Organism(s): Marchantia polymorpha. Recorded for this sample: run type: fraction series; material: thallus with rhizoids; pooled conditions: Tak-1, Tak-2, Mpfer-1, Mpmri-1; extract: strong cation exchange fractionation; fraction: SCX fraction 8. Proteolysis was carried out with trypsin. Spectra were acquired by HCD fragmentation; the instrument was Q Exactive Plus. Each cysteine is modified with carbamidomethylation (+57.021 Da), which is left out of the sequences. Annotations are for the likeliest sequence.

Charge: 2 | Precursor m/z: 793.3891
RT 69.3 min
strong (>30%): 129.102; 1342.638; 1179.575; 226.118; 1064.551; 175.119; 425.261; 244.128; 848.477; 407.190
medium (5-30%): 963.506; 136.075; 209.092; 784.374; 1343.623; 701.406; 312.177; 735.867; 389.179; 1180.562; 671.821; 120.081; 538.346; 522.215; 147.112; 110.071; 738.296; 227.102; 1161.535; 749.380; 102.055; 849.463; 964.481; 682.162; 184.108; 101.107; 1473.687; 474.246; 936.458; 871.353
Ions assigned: 175.119 y1 +R, 312.177 y2 +H, 425.261 y3 +L, 538.346 y4 +I, 701.406 y5 +Y, 848.477 y6 +F, 963.506 y7 +D, 1064.551 y8 +T, 1179.575 y9 +D, 1342.638 y10 +Y, 671.821 y10^2, 735.867 y11^2 +K, 244.128 b2 +DK, 407.190 b3 +Y, 522.215 b4 +D, 738.296 b6 +TD, 226.118 b2-18, 227.102 b2-17, 389.179 b3-18, 784.374 p-18^2, 101.107 immonium K, 110.071 immonium H, 120.081 immonium F, 136.075 immonium Y
What it could be:
  DKYDTDFYILHR	confident, 99%
Theoretical neutral mass: 1584.7573 Da | Precursor mass error: +4.0 ppm | Bonds covered: 11 of 11 | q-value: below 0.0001